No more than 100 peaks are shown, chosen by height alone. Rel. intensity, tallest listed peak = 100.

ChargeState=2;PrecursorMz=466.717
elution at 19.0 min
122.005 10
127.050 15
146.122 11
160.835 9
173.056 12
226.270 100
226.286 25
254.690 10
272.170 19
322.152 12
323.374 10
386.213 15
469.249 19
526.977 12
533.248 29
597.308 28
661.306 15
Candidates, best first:
- GDVQM[+15.9949]NPR	confident, 99%
Mods: oxidation on M5; Calculated mass: 931.4182 Da; Bonds covered: 5 of 7; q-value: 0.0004; Protein: Signal recognition particle 54 kDa protein (CHLRE_13g569200v5, A8HS79); Residues: 452-459; Species: Chlamydomonas reinhardtii; Stretches of unproven order: G1-D2, P7-R8
Assigned peaks:
m/z 173.056: b2
m/z 272.170: y2
m/z 386.213: y3
m/z 469.249: y4-64
m/z 533.248: y4
m/z 597.308: y5-64
m/z 661.306: y5

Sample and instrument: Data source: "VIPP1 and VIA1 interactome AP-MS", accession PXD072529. The study covers Synechocystis sp. PCC 6803 and Chlamydomonas reinhardtii. Sample conditions: extract: co-immunoprecipitation eluate, in-gel trypsin digest. The protease used was trypsin. Fragmentation by HCD.